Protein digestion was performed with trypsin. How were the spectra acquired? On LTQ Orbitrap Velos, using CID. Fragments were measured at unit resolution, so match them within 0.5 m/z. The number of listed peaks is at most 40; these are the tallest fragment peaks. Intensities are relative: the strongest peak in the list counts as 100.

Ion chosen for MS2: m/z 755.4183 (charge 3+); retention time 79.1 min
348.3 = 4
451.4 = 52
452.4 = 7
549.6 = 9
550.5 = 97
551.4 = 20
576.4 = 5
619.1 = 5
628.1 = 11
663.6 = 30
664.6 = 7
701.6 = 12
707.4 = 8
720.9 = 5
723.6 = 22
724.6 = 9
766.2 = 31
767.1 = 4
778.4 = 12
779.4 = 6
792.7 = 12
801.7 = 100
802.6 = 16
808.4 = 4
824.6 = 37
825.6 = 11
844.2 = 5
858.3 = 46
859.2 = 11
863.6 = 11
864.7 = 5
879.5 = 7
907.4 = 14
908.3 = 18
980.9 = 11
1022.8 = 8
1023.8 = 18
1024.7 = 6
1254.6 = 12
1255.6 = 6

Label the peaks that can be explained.
  451.4 y1 +K(+304.21)
  550.5 y2 +V
  663.6 y3 +I
  863.6 y5 +EA
  720.9 y10^2
  576.4 b3 +(+304.21)-TGL
  723.6 b4 +F
  824.6 b5 +T
  1254.6 b9
  628.1 b9^2
  701.6 b10^2 +F
  766.2 b11^2 +E
  801.7 b12^2 +A
  858.3 b13^2 +I
  907.4 b14^2 +V
  619.1 b9-H2O^2
  792.7 b12-H2O^2
  452.4 y1 13C
  551.4 y2 13C
  664.6 y3 13C
  724.6 b4 13C
  825.6 b5 13C
  864.7 y5 13C
  1255.6 b9 13C

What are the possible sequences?
(+304.21)-TGLFTPDM(+15.99)AFEAIVK(+304.21)
Chance of being right: 0.99

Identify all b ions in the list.
b3, b4, b5, b9, b10, b11, b12, b13 and b14.

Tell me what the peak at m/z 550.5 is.
m/z: 550.5 | Ion: y2 | Description: the last 2 residues (VK), charge 1+